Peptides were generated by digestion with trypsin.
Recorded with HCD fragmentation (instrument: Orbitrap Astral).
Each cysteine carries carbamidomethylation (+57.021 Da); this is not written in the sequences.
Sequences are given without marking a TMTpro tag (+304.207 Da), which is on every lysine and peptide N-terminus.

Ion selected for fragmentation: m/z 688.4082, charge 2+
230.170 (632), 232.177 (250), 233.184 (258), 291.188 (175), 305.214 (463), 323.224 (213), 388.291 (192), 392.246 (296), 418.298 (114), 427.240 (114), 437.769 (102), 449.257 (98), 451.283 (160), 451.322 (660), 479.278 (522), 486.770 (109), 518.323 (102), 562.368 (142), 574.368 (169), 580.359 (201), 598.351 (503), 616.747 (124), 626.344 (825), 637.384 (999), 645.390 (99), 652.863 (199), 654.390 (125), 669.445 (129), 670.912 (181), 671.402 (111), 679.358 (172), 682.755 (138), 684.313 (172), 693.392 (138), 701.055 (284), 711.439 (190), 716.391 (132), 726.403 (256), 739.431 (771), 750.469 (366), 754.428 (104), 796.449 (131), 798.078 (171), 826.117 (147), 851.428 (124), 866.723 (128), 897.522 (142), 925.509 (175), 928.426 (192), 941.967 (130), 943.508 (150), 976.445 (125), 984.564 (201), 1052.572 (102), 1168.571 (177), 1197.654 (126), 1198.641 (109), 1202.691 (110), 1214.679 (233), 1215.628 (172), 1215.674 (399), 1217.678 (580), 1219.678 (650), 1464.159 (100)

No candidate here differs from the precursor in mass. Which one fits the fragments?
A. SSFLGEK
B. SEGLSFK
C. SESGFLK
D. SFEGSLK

Answer: A
b and y ions matched: 12 for A, 4 for B, 4 for C and 4 for D.

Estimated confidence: 99%
Peak annotations: [(305.214, "whole tag"), (392.246, "b(1)"), (451.283, "a(2)"), (451.322, "y(1)"), (479.278, "b(2)"), (580.359, "y(2)"), (598.351, "a(3)"), (626.344, "b(3)"), (637.384, "y(3)"), (711.439, "a(4)"), (739.431, "b(4)"), (750.469, "y(4)"), (796.449, "b(5)"), (897.522, "y(5)"), (925.509, "b(6)"), (984.564, "y(6)")]